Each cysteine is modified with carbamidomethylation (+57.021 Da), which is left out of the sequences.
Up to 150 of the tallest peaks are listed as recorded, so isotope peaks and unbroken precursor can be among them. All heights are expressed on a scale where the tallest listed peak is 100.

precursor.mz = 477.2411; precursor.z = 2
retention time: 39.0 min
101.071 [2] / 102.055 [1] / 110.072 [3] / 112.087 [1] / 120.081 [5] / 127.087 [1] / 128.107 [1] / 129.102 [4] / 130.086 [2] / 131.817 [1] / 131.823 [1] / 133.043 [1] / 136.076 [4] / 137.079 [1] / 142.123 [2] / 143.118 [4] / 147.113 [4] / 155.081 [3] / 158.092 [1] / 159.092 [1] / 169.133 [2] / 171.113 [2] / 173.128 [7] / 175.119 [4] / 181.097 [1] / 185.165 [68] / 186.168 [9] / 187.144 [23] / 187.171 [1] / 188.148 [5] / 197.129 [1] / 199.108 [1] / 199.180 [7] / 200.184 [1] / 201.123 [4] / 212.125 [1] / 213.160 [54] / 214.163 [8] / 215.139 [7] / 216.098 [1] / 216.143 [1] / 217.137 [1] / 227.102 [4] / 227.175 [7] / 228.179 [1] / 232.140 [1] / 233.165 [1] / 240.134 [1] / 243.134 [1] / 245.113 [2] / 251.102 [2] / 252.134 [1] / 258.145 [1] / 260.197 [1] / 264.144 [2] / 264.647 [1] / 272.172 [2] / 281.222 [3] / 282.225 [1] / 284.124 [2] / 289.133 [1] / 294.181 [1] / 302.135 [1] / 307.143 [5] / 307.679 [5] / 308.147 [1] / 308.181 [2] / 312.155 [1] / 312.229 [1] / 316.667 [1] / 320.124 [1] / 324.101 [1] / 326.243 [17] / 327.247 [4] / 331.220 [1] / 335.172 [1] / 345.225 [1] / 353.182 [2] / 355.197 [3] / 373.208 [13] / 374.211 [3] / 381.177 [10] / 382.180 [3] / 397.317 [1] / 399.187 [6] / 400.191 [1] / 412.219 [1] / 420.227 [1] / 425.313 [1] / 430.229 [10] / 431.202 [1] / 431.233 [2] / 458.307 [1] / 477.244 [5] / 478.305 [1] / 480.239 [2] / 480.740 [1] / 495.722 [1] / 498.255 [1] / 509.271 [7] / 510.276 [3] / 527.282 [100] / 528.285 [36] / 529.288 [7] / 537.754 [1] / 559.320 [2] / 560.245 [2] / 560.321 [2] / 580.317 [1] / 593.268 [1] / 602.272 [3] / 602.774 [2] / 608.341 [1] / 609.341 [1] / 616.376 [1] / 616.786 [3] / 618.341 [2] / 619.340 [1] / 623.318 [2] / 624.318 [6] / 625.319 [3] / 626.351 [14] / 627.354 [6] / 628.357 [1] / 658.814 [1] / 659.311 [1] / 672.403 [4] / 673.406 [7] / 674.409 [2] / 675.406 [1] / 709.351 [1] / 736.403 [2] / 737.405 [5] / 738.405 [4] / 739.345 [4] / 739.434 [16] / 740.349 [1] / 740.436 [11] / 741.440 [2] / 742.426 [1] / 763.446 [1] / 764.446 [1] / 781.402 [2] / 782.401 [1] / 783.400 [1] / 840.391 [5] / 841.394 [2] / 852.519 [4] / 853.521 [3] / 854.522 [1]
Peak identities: y1 +K at 147.113 | y2 +C at 307.143 | y3 +L at 420.227 | y5 +FG at 624.318 | y6 +D at 739.345 | y7 +T at 840.391 | b2 +IT at 215.139 | y1-18 at 129.102 | y1-17 at 130.086 | y2-18 at 289.133 | b2-18 at 197.129 | b3-18 at 312.155 | a2 at 187.144 | parent^2+ at 477.244 | Imm-F at 120.081 | Imm-C(cam) at 133.043 | a2 M+1 at 188.148 | b2 M+1 at 216.143 | y2 M+1 at 308.147 | y5 M+1 at 625.319 | y6 M+1 at 740.349 | y7 M+1 at 841.394
Best hit: ITDFGLCK (90%)
Modifications: only the fixed ones
Formula: C42H68N10O13S
Calculated monoisotopic mass: 952.4688 Da
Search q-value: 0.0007
Neutral mass: 952.468 Da
Order not fixed by the main ion series: F4-G5
Further peaks fit a co-eluting peptide: VLLVPGPEK [z=2] - b2 at 213.160 | b3 at 326.243 | y3 at 373.208 | b4 at 425.313 | y4 at 430.229 | y5 at 527.282 | y6 at 626.351 | y7 at 739.434 | y8 at 852.519

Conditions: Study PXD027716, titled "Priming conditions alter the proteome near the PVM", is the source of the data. The sample was obtained from Mus musculus. Peptides were generated by digestion with trypsin. Fragmentation by HCD; spectra measured on Q Exactive HF.